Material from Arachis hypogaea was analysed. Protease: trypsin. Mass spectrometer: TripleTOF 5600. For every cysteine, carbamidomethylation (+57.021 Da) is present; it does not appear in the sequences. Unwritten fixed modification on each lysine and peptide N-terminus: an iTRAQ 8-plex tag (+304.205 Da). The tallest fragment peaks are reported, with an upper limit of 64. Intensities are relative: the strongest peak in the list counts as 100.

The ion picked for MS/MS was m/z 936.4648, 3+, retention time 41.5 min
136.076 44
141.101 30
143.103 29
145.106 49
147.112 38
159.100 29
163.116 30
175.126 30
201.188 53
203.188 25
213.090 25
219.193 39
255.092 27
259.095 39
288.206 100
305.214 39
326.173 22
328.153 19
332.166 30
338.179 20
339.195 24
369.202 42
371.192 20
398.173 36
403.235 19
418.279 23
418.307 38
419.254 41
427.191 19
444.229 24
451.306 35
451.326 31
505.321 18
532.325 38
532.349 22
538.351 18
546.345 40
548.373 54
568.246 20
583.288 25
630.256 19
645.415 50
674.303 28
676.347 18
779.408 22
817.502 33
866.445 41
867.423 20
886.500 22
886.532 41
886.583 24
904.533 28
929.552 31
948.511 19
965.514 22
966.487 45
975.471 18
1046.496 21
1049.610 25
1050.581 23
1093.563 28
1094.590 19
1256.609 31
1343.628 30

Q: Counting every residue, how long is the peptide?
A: A total of 22 residues.

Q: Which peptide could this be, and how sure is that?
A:
1. LQVTASYPDGQSYQVSYNVDLR, probability 99%

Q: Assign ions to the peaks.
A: 288.21 [y2]; 403.24 [y3]; 779.41 [y6]; 866.45 [y7]; 965.51 [y8]; 1093.56 [y9]; 1256.61 [y10]; 546.35 [b2]; 645.42 [b3]; 817.50 [b5]; 904.53 [b6]; 886.53 [b6-H2O]; 1049.61 [b7-H2O]; 1050.58 [b7-NH3]; 136.08 [imm(Y)]; 305.21 [whole tag]

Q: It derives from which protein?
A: Alpha-methyl-mannoside-specific lectin (Q70DJ5), residues 211 to 232; it is shared, with other genes numbering 3.

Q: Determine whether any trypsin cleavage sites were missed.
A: Missed sites: 0.